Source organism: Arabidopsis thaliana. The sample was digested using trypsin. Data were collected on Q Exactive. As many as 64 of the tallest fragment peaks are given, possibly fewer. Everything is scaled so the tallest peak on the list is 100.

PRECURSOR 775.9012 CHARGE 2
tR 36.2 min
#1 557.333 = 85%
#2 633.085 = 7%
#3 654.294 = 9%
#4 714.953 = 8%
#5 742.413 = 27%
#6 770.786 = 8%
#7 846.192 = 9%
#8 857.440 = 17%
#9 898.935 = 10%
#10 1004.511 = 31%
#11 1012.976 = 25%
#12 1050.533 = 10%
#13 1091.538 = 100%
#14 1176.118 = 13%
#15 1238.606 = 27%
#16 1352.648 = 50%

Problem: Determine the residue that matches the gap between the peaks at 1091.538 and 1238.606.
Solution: The observed gap, 147.068, agrees with the residue mass of phenylalanine (F), 147.068.

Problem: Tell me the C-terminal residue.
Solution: K, lysine.

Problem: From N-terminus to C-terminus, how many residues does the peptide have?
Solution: 14 residues in total.

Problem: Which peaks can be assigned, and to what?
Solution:
1091.538 → y10
557.333 → y5
1352.648 → y12
1004.511 → y9
742.413 → y7
1238.606 → y11
857.440 → y8

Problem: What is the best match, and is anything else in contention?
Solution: {"VVNFSFDGQPAELK": 0.99}

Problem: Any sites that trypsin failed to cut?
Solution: Missed cleavages: none.

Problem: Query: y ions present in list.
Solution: y5, y7, y8, y9, y10, y11 and y12.